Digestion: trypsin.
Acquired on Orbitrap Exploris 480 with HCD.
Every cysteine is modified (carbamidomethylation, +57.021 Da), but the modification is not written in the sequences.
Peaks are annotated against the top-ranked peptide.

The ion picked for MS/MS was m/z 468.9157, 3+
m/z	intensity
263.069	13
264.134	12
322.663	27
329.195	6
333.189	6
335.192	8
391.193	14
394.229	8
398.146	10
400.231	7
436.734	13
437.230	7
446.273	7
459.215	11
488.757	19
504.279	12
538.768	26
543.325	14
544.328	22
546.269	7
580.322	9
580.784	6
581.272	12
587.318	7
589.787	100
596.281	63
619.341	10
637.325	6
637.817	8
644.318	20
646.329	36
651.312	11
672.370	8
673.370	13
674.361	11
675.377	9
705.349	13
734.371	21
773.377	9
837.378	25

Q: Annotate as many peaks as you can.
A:
335.192 y_3
488.757 y_9^2+
546.269 y_10^2+
580.784 y_11-H2O^2+
581.272 y_11-NH3^2+
589.787 y_11^2+
619.341 y_6
637.325 y_12-H2O^2+
637.817 y_12-NH3^2+
646.329 y_12^2+
734.371 y_7

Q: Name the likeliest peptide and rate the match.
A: LLSDNKDGNLSTK - confident
Probable second peptide in the scan: DM(ox)EPIGTR (2+, m/z 467.72): b_2 263.069, y_3 333.189, y_4 446.273, y_5 543.325, y_6 672.370